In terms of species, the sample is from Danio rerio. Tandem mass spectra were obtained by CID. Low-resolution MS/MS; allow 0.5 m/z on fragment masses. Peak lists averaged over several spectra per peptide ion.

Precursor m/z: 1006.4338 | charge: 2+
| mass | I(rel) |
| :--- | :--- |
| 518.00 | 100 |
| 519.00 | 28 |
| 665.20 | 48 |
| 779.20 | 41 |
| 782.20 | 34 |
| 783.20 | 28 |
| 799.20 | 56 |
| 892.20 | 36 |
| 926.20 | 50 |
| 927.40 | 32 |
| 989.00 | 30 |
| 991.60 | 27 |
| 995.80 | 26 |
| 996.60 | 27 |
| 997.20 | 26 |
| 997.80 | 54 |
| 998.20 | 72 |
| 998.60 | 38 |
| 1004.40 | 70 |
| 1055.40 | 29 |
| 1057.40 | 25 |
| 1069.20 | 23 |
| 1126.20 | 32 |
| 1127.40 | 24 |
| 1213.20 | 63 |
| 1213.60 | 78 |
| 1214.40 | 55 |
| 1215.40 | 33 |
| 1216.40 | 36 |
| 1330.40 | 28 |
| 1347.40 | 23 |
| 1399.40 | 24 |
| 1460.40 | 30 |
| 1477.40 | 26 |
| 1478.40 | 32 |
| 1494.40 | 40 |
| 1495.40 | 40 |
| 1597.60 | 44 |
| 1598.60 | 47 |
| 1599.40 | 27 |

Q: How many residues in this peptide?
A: It contains 17 residues.

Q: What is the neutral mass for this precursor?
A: Applying (m/z − 1.00728) × 2 yields 2010.853 Da.

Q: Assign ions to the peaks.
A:
* 518.00 = y4
* 1213.60 = y10
* 799.20 = b7
* 1214.40 = y10 iso1
* 926.20 = y7
* 665.20 = y5
* 1598.60 = y13 iso1
* 1597.60 = y13
* 779.20 = y6
* 1494.40 = b13
* 1495.40 = b13 iso1
* 892.20 = y15 2+
* 782.20 = b7-NH3
* 1126.20 = y9
* 1055.40 = y8
* 1330.40 = b12-NH3
* 519.00 = y4 iso1
* 1477.40 = b13-NH3
* 997.20 = precursor-H2O 2+
* 1399.40 = y11
* 1347.40 = b12
* 1069.20 = b10-NH3

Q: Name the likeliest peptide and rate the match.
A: DNANPTWSAEFNFPNC[+57.0215]K, 99%